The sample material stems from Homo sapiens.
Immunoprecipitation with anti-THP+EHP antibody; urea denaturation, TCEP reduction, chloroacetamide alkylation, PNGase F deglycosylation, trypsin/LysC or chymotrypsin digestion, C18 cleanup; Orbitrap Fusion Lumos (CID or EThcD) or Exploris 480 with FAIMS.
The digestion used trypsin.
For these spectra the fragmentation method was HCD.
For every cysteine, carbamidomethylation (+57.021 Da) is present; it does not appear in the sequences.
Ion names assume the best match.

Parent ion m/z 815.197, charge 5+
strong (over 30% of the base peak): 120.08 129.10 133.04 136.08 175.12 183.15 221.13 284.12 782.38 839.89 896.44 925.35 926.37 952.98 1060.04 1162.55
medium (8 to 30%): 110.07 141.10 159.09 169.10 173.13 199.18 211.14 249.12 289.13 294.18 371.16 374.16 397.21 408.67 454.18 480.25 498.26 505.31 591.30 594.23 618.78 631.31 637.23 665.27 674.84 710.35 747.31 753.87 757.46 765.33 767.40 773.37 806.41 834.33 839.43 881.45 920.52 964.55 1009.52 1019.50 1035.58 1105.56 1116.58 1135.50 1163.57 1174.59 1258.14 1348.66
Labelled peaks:
mz,ion
110.07,immonium H
120.08,immonium F
133.04,immonium C(cam)
136.08,immonium Y
141.10,internal PA-CO
169.10,internal PA
175.12,y1
183.15,internal PI-CO
211.14,internal PI
221.13,internal TF-CO
249.12,internal TF
284.12,internal PAD
289.13,b2
374.16,b6-H2O++
397.21,internal PADI
454.18,b7-H2O++
498.26,internal PADIT
505.31,y4
618.78,b10++
637.23,internal PDYTC
674.84,y12++
710.35,y13++
747.31,b6-H2O
753.87,y14++
765.33,b6
767.40,y6
773.37,y15-H2O++
782.38,y15++
839.89,y16++
881.45,y7
896.44,y17++
925.35,b7
952.98,y18++
1009.52,y19++
1060.04,y20++
1105.56,y9
1116.58,y21++
1135.50,b9
1162.55,y10
1258.14,y24++
1348.66,y12
Candidate sequences:
* KCPDYTCPITFSSPADITILLDGSASVGSHNFDTTKR (very strong)
Share of listed intensity explained: 76%
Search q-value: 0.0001
Source protein: Collagen alpha-1(VI) chain (COL6A1, P12109)
Protein's organism: Homo sapiens
Order taken from the database: K1-C2, P3-T6, P8-I9, F11-S13, P14-D16, S26-V27, S29-H30, F32-D33, T34-K36